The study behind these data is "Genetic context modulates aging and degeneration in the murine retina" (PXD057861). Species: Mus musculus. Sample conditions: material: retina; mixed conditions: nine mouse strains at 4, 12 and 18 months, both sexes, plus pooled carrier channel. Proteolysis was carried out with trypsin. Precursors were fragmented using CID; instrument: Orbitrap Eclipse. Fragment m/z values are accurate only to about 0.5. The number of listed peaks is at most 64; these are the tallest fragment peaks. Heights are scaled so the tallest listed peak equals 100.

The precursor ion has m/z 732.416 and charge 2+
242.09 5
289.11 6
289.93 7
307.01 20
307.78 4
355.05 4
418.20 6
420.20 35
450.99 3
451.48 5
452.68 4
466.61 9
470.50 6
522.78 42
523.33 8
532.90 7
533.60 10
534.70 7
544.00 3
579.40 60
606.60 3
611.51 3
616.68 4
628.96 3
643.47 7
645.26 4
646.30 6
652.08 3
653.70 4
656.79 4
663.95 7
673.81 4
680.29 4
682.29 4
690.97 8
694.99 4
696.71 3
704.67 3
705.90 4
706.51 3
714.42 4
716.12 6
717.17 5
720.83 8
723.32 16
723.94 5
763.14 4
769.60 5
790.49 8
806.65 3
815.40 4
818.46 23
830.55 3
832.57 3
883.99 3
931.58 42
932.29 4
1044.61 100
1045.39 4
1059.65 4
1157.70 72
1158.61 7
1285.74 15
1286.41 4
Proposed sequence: (+304.21)-LVDWIILQC(+57.02)
Estimated confidence: 99%
Could also be: -
Modified residues: a TMTpro tag on the N-terminus and carbamidomethylation on C9; Chemical formula: C62[13C]7H111N13[15N]2O17S; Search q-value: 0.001; Cleavage: one end was not made by the enzyme; Order not shown by the fragments: V2-W4
Ions assigned:
242.09 5 none
289.11 6 y_2-H2O
289.93 7 none
307.01 20 y_2
307.78 4 none
355.05 4 none
418.20 6 b_1
420.20 35 y_3
450.99 3 none
451.48 5 none
452.68 4 none
466.61 9 none
470.50 6 none
522.78 42 none
523.33 8 none
532.90 7 none
533.60 10 none
534.70 7 none
544.00 3 none
579.40 60 none
606.60 3 none
611.51 3 none
616.68 4 none
628.96 3 none
643.47 7 none
645.26 4 none
646.30 6 y_5
652.08 3 none
653.70 4 none
656.79 4 none
663.95 7 none
673.81 4 none
680.29 4 none
682.29 4 none
690.97 8 none
694.99 4 none
696.71 3 none
704.67 3 none
705.90 4 none
706.51 3 none
714.42 4 none
716.12 6 none
717.17 5 none
720.83 8 none
723.32 16 precursor-H2O^2+
723.94 5 none
763.14 4 none
769.60 5 none
790.49 8 a_4
806.65 3 none
815.40 4 y_6-NH3
818.46 23 b_4
830.55 3 none
832.57 3 none
883.99 3 none
931.58 42 b_5
932.29 4 none
1044.61 100 b_6
1045.39 4 none
1059.65 4 none
1157.70 72 b_7
1158.61 7 b_7 13C
1285.74 15 b_8
1286.41 4 none